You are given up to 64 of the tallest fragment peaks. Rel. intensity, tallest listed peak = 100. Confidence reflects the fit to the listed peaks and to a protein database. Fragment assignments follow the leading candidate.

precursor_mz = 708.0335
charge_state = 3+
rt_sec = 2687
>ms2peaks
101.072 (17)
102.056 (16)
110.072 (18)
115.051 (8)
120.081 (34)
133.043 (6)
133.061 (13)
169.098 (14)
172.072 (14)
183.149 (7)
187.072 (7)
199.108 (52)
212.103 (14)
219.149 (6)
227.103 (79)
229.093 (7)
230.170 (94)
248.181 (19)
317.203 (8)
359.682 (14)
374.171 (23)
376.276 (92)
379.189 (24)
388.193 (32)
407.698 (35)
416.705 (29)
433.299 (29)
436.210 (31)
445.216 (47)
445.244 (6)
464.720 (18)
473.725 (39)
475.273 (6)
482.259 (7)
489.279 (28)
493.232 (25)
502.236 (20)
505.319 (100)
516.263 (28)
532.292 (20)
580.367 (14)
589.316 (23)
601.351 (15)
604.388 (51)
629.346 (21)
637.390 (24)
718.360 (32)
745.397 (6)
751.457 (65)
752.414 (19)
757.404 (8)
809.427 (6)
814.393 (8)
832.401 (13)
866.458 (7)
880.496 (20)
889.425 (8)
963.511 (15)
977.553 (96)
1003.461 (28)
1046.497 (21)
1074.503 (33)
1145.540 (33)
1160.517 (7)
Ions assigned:
376.276 y(1) +K[TMT6plex]
505.319 y(2) +E
604.388 y(3) +V
751.457 y(4) +F
880.496 y(5) +E
977.553 y(6) +P
489.279 y(6)++
317.203 b(1) +[TMT6plex]-S
475.273 b(3) +TG
532.292 b(4) +G
589.316 b(5) +G
718.360 b(6) +E
832.401 b(8) +GG
889.425 b(9) +G
1003.461 b(11) +GG
1074.503 b(12) +A
1145.540 b(13) +A
814.393 b(8)-H2O
115.051 int GG
169.098 int AP
172.072 int GGG
187.072 int GE
199.108 int PE-CO
227.103 int PE
229.093 int GGGG
374.171 int PEF
102.056 imm(E)
120.081 imm(F)
230.170 intact tag
What it could be:
* [TMT6plex]-STGGGEGGGGGAAPEFVEK[TMT6plex], 99%
Mods: a TMT 6/10/11-plex tag on the N-terminus and a TMT 6/10/11-plex tag on K19
Chemical formula: C85[13C]8H146N22[15N]2O32
Mass error: +2.0 ppm
Intensity explained: 61%
Cleavages seen: 15 of 18
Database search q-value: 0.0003
Source protein: Myosin light chain kinase, smooth muscle (MYLK, A0A669DNV4)
Residues: 851-869
Taxon: Oreochromis niloticus
Precursor neutral mass: 2121.079 Da

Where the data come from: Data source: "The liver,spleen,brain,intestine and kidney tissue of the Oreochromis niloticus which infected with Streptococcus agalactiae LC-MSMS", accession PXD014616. Sample origin: Oreochromis niloticus niloticus. Nile tilapia were infected with a virulent Streptococcus agalactiae strain (HN016) or its attenuated passage-derived strain (YM001), alongside uninfected controls, to study how the pathogen causes acute meningitis. Host tissues were analysed by TMT-labelled quantitative proteomics with high-pH peptide fractionation. Conditions of this sample: fraction: 5. Protein digestion was performed with trypsin. Spectra were recorded on Q Exactive using HCD fragmentation.